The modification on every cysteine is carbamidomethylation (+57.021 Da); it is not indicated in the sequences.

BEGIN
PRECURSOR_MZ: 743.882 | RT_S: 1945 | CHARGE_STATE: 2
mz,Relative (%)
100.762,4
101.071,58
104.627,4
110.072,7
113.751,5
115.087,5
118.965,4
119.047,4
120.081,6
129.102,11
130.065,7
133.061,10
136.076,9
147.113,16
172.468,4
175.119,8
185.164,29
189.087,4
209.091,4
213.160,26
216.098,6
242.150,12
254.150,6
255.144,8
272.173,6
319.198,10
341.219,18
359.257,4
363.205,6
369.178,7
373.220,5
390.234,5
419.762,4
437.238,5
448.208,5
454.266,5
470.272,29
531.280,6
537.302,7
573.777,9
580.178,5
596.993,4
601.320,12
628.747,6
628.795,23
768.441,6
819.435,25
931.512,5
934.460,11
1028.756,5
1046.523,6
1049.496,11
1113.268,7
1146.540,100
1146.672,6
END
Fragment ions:
m/z 147.113: y1 +K
m/z 319.198: y3 +TA
m/z 390.234: y4 +A
m/z 537.302: y5 +F
m/z 819.435: y8 +GPQ
m/z 934.460: y9 +D
m/z 1049.496: y10 +D
m/z 1146.540: y11 +P
m/z 573.777: y11^2
m/z 213.160: b2 +VL
m/z 341.219: b3 +Q
m/z 129.102: y1-H2O
m/z 628.795: y12-H2O^2
m/z 185.164: a2
m/z 242.150: int. LQ
m/z 101.071: imm(Q)
m/z 120.081: imm(F)
Proposed peptide: VLQPDDGPQFATAK
Reliability: confident
Other contenders: none found
PTMs: none | Formula: C66H103N17O22 | Monoisotopic mass: 1485.7464 Da | Share of listed intensity explained: 61% | Bond coverage: 9 of 13 | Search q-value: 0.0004 | Protein match: Possible oxidoreductase (Rv0063, O53608) | Species: Mycobacterium tuberculosis | Precursor neutral mass: 1485.749 Da | Order not shown by the fragments: V1-L2, G7-Q9, T12-A13

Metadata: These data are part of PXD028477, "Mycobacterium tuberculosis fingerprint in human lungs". The study covers Homo sapiens and Mycobacterium tuberculosis H37Rv. Digestion was done with trypsin. Which instrument? Q Exactive HF-X.